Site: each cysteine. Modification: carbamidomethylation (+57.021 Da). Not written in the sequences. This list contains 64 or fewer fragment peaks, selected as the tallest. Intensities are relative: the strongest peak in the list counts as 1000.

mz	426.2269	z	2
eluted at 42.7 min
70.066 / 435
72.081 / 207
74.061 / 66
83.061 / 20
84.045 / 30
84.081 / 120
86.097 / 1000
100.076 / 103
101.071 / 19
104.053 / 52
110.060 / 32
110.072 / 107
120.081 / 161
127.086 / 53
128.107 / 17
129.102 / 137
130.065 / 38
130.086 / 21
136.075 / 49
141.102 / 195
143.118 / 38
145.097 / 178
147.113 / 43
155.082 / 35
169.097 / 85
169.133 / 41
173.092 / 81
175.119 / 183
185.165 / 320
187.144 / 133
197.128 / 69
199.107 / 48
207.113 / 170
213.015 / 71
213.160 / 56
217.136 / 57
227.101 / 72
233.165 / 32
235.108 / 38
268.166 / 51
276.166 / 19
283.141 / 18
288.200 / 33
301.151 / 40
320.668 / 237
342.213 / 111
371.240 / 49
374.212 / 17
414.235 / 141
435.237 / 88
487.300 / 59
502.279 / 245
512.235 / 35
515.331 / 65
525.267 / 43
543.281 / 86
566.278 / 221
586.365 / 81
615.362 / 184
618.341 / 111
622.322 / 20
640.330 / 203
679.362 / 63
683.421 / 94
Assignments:
175.12 → y1 +R
288.20 → y2 +L
435.24 → y3 +M(+15.99)
566.28 → y4 +M
679.36 → y5 +I
173.09 → b2 +AT
371.24 → y3-CH4SO
502.28 → y4-CH4SO
615.36 → y5-CH4SO
155.08 → b2-H2O
268.17 → b3-H2O
145.10 → a2
74.06 → imm T
86.10 → imm L/I
104.05 → imm M
Assignment: ATIMM(+15.99)LR
Reliability: fairly high, 95%
Runners-up: none close
Formula: C35H66N10O10S2
Monoisotopic mass: 850.4405 Da
Mass error: -1.4 ppm
Backbone bonds with an ion: 5 of 6
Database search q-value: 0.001
Protein match: Large ribosomal subunit protein uL30 (DPMN_069956, A0A9D3Z553)
Organism: Dreissena polymorpha
Observed mass: 850.439 Da
Order not fixed by the main ion series: A1-T2

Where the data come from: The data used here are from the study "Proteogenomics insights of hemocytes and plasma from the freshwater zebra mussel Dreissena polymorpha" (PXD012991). Sample from Dreissena polymorpha. Proteins were digested with trypsin. MS instrument: Q Exactive.